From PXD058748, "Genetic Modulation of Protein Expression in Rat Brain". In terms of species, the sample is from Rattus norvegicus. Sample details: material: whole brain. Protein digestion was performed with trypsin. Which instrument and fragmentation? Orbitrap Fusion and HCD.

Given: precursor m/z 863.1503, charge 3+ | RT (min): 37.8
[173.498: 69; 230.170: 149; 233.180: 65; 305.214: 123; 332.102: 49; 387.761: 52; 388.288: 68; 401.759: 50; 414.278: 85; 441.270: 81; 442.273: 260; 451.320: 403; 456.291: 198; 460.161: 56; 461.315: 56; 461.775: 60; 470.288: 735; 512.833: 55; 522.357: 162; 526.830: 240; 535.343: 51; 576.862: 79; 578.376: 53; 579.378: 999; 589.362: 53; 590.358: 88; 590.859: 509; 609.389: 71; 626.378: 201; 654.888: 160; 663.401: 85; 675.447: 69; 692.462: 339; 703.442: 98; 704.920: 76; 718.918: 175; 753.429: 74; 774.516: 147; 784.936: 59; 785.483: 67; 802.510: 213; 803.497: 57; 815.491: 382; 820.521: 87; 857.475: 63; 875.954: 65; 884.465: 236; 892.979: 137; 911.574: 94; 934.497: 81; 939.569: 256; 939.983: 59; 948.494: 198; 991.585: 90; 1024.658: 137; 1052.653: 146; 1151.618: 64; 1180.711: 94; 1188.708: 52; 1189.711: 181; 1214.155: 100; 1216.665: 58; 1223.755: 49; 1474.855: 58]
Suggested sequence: [+304.2071]-REIVHIQAGQC[+57.0215]GNQIGAK[+304.2071], probability 50%; or [+304.2071]-REIVHLQAGQC[+57.0215]GNQIGAK[+304.2071], probability 50%
These differ only by I and L, which have the same mass.
Fragment annotation (top candidate):
579.378 y3
470.288 b5++
590.859 b7++
451.320 y1
692.462 y4
939.569 b5
526.830 b6++
884.465 b13++
802.510 b4
626.378 b8++
948.494 b14++
718.918 b10++
522.357 y2
654.888 b9++
774.516 a4
1052.653 b6
1024.658 a6
305.214 intact tag
703.442 b3
911.574 a5
1180.711 b7
991.585 y7
590.358 b2
820.521 y5
934.497 y15-NH3++
675.447 a3
785.483 b4-NH3
875.954 b13-NH3++
1151.618 y8
857.475 precursor-NH3+++
461.775 b5-NH3++
939.983 b14-NH3++
803.497 y5-NH3
460.161 QC[+57.0215]GN internal
461.315 b1
401.759 b4++
332.102 C[+57.0215]GN internal